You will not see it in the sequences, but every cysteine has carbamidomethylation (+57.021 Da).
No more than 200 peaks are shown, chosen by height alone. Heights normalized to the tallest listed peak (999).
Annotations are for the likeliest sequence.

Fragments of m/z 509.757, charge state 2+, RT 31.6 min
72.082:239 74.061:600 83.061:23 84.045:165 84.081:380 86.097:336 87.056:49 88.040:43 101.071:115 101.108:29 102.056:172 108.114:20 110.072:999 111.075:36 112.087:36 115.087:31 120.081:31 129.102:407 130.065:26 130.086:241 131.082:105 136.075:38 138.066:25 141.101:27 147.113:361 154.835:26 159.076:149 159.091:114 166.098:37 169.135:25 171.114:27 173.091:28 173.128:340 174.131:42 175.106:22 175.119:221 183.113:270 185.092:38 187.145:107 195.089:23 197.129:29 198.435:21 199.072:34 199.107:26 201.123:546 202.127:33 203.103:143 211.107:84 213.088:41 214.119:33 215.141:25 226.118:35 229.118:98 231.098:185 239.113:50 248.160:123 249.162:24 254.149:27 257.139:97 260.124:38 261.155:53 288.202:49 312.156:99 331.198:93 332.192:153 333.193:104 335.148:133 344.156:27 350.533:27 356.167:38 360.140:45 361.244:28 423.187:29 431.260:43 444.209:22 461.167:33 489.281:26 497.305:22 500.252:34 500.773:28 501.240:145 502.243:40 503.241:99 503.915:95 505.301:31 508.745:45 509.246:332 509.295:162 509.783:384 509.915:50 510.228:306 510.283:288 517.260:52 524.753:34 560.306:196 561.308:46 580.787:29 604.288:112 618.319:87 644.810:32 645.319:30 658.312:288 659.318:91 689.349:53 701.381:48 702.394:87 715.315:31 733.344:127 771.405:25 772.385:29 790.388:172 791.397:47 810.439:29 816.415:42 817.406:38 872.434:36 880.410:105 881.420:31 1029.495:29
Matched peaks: 147.113 = y1 +K, 261.155 = y2 +N, 332.192 = y3 +A, 431.260 = y4 +V, 560.306 = y5 +E, 689.349 = y6 +E, 790.388 = y7 +T, 229.118 = b2 +EV, 129.102 = y1-18, 130.086 = y1-17, 772.385 = y7-18, 872.434 = y8-17, 211.107 = b2-18, 312.156 = b3-18, 102.056 = a1, 201.123 = a2, 501.240 = precursor-17^2+, 360.140 = int TEE, 72.082 = V immonium, 74.061 = T immonium, 84.045 = E-18 immonium, 84.081 = K-17 immonium, 87.056 = N immonium, 101.108 = K immonium, 202.127 = a2 isotope, 561.308 = y5 isotope, 791.397 = y7 isotope
Top candidate: EVTEEVANK, probability 0.99
Modifications: none; Bonds covered: 7 of 8; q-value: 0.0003; Protein: Mitofusin-1 (Mfn1, Q811U4); Residues: 400-408; Organism: Mus musculus; Observed mass: 1017.499 Da; Residues whose order the peaks leave open: E1-V2

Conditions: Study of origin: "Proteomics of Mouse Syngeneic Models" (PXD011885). Sample source (organism): Mus musculus. Sample details: strain: 4T1; tumor type: breast cancer; extract: membrane-enriched fraction. The protease here was trypsin. Fragment spectra were generated by HCD and measured on Q Exactive.